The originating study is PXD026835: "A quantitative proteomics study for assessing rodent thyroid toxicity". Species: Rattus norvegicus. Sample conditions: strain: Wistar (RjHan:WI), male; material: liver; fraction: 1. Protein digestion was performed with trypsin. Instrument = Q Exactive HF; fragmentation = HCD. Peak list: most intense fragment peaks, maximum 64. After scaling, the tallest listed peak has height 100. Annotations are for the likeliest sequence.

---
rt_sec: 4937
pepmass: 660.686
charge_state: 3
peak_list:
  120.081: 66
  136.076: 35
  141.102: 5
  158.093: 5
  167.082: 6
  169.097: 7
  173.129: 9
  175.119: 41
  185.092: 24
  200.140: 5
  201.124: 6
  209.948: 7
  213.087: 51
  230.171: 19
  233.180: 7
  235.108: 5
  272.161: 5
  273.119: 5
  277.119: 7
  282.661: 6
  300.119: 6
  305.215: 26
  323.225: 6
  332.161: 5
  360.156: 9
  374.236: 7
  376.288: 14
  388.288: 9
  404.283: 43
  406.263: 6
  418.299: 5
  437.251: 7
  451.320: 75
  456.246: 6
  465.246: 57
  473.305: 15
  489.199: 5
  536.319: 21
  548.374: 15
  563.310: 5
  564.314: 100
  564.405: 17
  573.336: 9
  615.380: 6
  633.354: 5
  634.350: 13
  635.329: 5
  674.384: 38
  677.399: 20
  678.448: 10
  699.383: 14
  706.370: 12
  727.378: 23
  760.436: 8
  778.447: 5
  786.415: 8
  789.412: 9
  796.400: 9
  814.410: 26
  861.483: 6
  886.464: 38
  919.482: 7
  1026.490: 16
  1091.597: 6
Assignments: [(564.314, "b2"), (451.320, "y1"), (120.081, "F immonium"), (213.087, "internal PD"), (404.283, "b1"), (136.076, "Y immonium"), (814.410, "b4"), (305.215, "intact tag"), (185.092, "internal SP"), (727.378, "b3"), (536.319, "a2"), (564.405, "y2"), (1026.490, "b6"), (376.288, "a1"), (699.383, "a3"), (678.448, "y3"), (796.400, "b4-H2O"), (360.156, "internal PDF"), (786.415, "a4"), (277.119, "internal FE"), (300.119, "internal SPD"), (167.082, "internal SP-H2O"), (489.199, "internal PDFE")]
Likeliest peptide: (+304.21)-VC(+57.02)YSPDFENLK(+304.21)
Confidence in the match: 99%
Alternatives: n/a
Modified residues: a TMTpro tag on the N-terminus, carbamidomethylation on C2 and a TMTpro tag on K11